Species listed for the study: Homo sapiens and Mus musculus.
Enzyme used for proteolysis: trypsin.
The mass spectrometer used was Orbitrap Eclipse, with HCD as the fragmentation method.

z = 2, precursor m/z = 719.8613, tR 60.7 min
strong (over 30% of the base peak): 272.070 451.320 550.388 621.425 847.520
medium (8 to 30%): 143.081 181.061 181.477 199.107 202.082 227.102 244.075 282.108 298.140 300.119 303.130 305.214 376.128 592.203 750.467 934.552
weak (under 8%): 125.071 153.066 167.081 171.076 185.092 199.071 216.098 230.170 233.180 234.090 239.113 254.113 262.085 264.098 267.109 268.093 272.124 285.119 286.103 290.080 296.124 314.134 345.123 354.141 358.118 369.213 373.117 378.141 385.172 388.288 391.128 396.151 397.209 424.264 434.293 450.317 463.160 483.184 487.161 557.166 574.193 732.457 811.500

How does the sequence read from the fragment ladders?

The precursor, m/z 719.8613 with charge state 2+, has neutral mass 1437.708 Da.

y ions: C-terminus first, starting mass water plus a proton (19.018):
y1 451.320: +432.302 = K(+304.21)
y2 550.388: +99.068 = V
y3 621.425: +71.037 = A
y4 750.467: +129.042 = E
y5 847.520: +97.053 = P
y6 934.552: +87.032 = S
Whole peptide (MH+) minus the last y ion: 504.16 = an open gap

The b ions, taken from the N-terminus, build up from a proton (1.007):
b2 290.080: +289.073 = a gap that may be C(+57.02) + E (this step gives no order)
b3 391.128: +101.048 = T
b5 592.203: +201.075 = a gap that may be N + S (this step gives no order)

From b 391.128, y 934.552 and the neutral mass: 114.04 = N

The steps fix [289.073 Da]TNSPEAVK(+304.21), where a mass stands for residues that they leave open.

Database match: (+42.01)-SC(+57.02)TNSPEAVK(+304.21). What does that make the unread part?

(+42.01)-SC(+57.02) accounts for the 289.073 gap (calc. 289.073).
Peptide mass: 1437.709 Da (calculated).

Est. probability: 99%
Peak annotations: internal-SP-H2O = 167.08; internal-SP = 185.09; internal-PE-CO = 199.11; internal-NS = 202.08; internal-TN = 216.10; internal-PE = 227.10; a(2) = 262.09; b(2)-H2O = 272.07; internal-TNS-H2O = 285.12; b(2) = 290.08; internal-SPE-H2O = 296.12; internal-PEA = 298.14; internal-TNS = 303.13; whole tag = 305.21; internal-SPE = 314.13; internal-C(+57.02)TN-H2O = 358.12; b(3)-H2O = 373.12; internal-C(+57.02)TN = 376.13; internal-SPEA = 385.17; b(3) = 391.13; internal-PEAV = 397.21; y(5)^2 = 424.26; y(1)-NH3 = 434.29; y(1) = 451.32; internal-C(+57.02)TNS = 463.16; b(4)-H2O = 487.16; y(2) = 550.39; b(5)-H2O = 574.19; b(5) = 592.20; y(3) = 621.43; y(4)-H2O = 732.46; y(4) = 750.47; y(5) = 847.52; y(6) = 934.55